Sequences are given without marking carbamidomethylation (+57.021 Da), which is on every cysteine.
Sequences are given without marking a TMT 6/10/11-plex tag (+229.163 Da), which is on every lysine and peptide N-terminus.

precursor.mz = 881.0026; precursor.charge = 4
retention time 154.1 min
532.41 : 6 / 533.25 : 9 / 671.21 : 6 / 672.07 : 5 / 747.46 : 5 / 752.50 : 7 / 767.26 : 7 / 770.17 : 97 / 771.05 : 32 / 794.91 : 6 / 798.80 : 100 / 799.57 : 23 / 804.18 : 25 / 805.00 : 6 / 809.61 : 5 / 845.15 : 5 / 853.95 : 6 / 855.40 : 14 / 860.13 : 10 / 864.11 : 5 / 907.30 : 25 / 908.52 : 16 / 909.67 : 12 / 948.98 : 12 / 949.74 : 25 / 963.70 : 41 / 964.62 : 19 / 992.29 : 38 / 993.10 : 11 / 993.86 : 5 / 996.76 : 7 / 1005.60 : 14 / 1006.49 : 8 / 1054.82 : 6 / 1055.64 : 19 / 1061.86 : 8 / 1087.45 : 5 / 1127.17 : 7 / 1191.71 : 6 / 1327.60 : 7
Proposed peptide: IVGYFVSGCDPSIMGIGPVPAISGALKK, fairly confident
Matched intensity: 55%
Bonds covered: 8 of 27
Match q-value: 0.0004
Protein match: 3-ketoacyl-CoA thiolase, mitochondrial (ACAA2, P42765)
Residues: 279-306
Stretches of unproven order: I1-F5, V6-D10, P11-S12, M14-G15, P18-I22, S23-K28
Matched peaks: 798.80 y12 2+, 770.17 y11 2+, 963.70 b16 2+, 992.29 b17 2+, 907.30 b15 2+, 855.40 y13 2+, 1005.60 y16 2+, 948.98 y15 2+, 1061.86 y6, 996.76 y16-H2O 2+, 1327.60 b10, 809.61 b5

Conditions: Sample source (organism): Homo sapiens. Conditions of this sample: fraction: 17. Proteolysis was carried out with trypsin. MS/MS on Orbitrap Fusion Lumos, fragmentation by CID. Low-resolution MS/MS; allow 0.5 m/z on fragment masses.